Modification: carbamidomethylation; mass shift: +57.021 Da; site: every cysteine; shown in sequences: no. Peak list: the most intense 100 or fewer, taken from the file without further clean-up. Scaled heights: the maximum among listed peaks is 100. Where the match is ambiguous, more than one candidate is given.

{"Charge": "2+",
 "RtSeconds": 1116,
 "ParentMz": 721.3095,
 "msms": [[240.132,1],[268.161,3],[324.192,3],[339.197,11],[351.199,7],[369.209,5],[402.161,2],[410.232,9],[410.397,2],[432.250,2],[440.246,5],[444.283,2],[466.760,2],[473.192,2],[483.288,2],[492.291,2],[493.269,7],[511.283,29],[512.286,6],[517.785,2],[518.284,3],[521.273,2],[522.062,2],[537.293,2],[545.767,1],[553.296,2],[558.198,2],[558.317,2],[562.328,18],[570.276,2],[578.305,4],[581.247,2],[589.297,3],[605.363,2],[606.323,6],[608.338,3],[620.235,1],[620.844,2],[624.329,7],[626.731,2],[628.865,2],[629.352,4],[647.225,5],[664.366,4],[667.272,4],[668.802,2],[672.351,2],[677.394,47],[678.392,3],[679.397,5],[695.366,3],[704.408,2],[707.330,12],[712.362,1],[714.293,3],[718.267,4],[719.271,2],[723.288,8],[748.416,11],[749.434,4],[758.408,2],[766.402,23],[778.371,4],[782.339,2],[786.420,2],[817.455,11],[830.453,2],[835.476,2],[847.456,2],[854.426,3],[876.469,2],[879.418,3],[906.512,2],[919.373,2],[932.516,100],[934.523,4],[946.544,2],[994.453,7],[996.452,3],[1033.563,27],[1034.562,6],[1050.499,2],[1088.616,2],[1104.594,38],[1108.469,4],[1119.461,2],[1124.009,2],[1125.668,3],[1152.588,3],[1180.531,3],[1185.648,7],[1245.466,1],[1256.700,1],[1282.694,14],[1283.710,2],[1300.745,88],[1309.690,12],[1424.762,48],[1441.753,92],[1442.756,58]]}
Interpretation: DFANDTAPYDGQK - fairly confident, 90%
Modified residues: none | Formula: C62H88N16O24 | Mass error: -7.8 ppm | Intensity explained: 5% | Backbone bonds with an ion: 5 of 12 | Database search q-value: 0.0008 | Protein: RNA ligase/cyclic nucleotide phosphodiesterase (PDIGIT_LOCUS8590, A0A9W4UIW9) | Position in protein: 245-257 | Taxon: Periconia digitata
Peak identities:
707.330 → y6
778.371 → y7
879.418 → y8
994.453 → y9
1108.469 → y10
647.225 → b6-NH3
718.267 → b7-NH3
719.271 → b7-NH3 isotope

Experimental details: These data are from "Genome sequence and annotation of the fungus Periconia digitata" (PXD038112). In terms of species, the sample is from Periconia digitata. Sample details: strain: Y3 (CNCM I-4278); material: mycelium. Proteolytic enzyme: trypsin. What were the spectra measured on? timsTOF Pro.